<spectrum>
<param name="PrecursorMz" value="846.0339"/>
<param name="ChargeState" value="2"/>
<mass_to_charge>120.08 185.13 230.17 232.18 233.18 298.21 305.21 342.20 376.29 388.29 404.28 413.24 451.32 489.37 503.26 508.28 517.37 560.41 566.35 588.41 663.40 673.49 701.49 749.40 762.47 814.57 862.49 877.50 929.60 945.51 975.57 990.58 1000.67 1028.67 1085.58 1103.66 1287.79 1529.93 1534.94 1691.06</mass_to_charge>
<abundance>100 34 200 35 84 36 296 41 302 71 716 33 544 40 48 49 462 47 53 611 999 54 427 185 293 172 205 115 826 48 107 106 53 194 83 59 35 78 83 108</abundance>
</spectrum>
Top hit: (+304.21)-VLALLDVPDK(+304.21) - 99%
Modifications: a TMTpro tag on the N-terminus and a TMTpro tag on K10 | Formula: C66[13C]14H137N13[15N]4O21 | Calculated mass: 1690.0526 Da | Error: +0.4 ppm | Bonds covered: 9 of 9 | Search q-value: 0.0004 | Neutral mass: 1690.053 Da | Residues whose order the peaks leave open: none
Marked peaks: internal LA = 185.13, internal LAL = 298.21, cleaved tag = 305.21, internal LLD = 342.20, a(1) = 376.29, b(1) = 404.28, internal ALLD = 413.24, y(1) = 451.32, a(2) = 489.37, b(2) = 517.37, a(3) = 560.41, y(2) = 566.35, b(3) = 588.41, y(3) = 663.40, a(4) = 673.49, b(4) = 701.49, y(4) = 762.47, b(5) = 814.57, y(5) = 877.50, b(6) = 929.60, y(6) = 990.58, a(7) = 1000.67, b(7) = 1028.67, y(7) = 1103.66, y(9) = 1287.79, prec = 1691.06

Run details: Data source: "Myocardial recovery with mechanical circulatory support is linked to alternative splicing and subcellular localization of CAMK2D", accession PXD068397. The sample under study is from Homo sapiens. Digested with trypsin. The measurements were made on Q Exactive HF-X. Fragments with a clear isotope pattern were recalculated as singly charged ions.